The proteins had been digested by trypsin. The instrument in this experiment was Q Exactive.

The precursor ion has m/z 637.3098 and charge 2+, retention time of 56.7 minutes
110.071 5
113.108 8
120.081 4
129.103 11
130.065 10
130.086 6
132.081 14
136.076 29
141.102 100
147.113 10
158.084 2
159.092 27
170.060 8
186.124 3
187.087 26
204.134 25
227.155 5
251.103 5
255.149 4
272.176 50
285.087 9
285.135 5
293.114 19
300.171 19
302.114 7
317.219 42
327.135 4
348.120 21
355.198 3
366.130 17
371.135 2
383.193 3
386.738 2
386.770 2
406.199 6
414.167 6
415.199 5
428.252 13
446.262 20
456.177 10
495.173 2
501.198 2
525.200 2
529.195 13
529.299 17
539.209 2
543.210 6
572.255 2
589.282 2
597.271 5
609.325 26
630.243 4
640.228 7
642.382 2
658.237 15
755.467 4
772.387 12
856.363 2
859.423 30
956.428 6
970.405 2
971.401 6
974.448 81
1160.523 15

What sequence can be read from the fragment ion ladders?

Neutral precursor mass: 1272.605 Da, from m/z 637.3098 at charge 2+.

Stepping through the y ions from the C-terminus, beginning from water plus a proton (19.018):
y1 147.113: +128.095 = K
y2 204.134: +57.021 = G
y3 317.219: +113.085 = L/I
y4 446.262: +129.043 = E
y5 609.325: +163.063 = Y
y6 772.387: +163.062 = Y
y7 859.423: +87.036 = S
y8 974.448: +115.025 = D
y9 1160.523: +186.075 = W
Step from the final y ion to the whole peptide (MH+): 113.09 = L/I

From a start of one proton (1.007), the b ions read from the N-terminal end:
b2 300.171: +299.164 = a gap that could be L/I + W
b3 415.199: +115.028 = D

Peptide: LWDSYYELGK | calculated mass: 1272.603 Da. The mass differences alone cannot distinguish L from I.

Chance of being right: 0.99
Fragment matches:
y1-H2O+: 129.103
y1-NH3+: 130.086
imm. Y: 136.076
y1+: 147.113
imm. W: 159.092
y2-H2O+: 186.124
y2+: 204.134
internal SY: 251.103
a2+: 272.176
internal YE: 293.114
b2+: 300.171
internal WD: 302.114
y3+: 317.219
internal YY: 327.135
internal DSY-H2O: 348.120
internal DSY: 366.130
internal YEL: 406.199
internal SYY: 414.167
b3+: 415.199
y4-H2O+: 428.252
y4+: 446.262
internal YYE: 456.177
internal DSYY: 529.195
internal SYYE: 543.210
y9-NH3++: 572.255
y5+: 609.325
y6+: 772.387
y7+: 859.423
y8+: 974.448
y9+: 1160.523